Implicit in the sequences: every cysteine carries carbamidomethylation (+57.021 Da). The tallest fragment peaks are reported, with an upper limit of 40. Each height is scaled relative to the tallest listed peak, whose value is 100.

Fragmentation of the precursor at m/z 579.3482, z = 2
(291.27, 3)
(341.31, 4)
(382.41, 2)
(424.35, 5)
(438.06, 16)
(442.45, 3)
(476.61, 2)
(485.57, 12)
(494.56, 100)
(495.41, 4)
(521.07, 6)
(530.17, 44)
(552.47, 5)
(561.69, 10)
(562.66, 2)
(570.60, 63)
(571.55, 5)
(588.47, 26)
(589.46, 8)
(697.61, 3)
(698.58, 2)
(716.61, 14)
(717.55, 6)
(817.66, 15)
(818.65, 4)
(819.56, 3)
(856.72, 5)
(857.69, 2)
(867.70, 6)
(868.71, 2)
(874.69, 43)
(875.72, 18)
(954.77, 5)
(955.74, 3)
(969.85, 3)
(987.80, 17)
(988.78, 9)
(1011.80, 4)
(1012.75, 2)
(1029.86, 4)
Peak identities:
291.27	y3 +SGK
588.47	y6 +PSL
716.61	y7 +K
817.66	y8 +T
874.69	y9 +G
438.06	y9^2
987.80	y10 +L
494.56	y10^2
530.17	y11^2 +A
341.31	b4
442.45	b5 +T
867.70	b9
954.77	b10 +S
1011.80	b11 +G
856.72	y9-H2O
969.85	y10-H2O
485.57	y10-H2O^2
424.35	b5-H2O
552.47	b6-H2O
570.60	precursor-H2O^2
589.46	y6+i
717.55	y7+i
818.65	y8+i
868.71	b9+i
875.72	y9+i
955.74	b10+i
988.78	y10+i
1012.75	b11+i
Candidates:
1. VALGTKPSLSGK - 99%
Monoisotopic mass: 1156.6816 Da
Precursor error: +0.2 ppm
Cleavages seen: 9 of 11
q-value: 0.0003
Residues the ladder does not order: P7-L9

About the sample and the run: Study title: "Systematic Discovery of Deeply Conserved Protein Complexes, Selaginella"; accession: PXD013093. The sample originates from Selaginella moellendorffii. Sample conditions: run type: fraction series; material: green tissue; extract: native protein extract, size exclusion chromatography; fraction: SEC fraction 30. The digesting enzyme was trypsin. The mass spectrometer was Orbitrap Fusion Lumos. Fragments were measured at unit resolution, so match them within 0.5 m/z.